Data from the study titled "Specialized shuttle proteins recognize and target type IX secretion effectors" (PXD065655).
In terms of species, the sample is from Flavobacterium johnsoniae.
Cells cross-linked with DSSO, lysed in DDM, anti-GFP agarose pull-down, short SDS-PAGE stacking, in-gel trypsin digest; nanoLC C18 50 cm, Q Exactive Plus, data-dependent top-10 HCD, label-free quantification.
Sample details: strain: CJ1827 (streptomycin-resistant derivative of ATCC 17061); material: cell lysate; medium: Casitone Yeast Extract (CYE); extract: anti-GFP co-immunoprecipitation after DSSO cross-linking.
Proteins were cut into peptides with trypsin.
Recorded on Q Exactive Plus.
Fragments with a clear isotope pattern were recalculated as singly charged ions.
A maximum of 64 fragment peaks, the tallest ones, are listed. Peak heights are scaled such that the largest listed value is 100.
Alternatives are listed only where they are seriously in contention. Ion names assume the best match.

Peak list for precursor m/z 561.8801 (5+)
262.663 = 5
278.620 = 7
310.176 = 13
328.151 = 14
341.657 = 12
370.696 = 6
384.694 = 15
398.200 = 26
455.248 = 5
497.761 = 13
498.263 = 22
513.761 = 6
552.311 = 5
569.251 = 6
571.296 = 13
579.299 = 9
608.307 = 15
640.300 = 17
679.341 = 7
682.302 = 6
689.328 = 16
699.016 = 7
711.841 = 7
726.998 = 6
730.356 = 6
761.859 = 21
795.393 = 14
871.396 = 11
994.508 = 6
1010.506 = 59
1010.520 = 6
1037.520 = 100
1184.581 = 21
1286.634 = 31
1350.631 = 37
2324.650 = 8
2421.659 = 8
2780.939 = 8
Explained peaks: none
ID: unidentified
Measured neutral mass: 2804.364 Da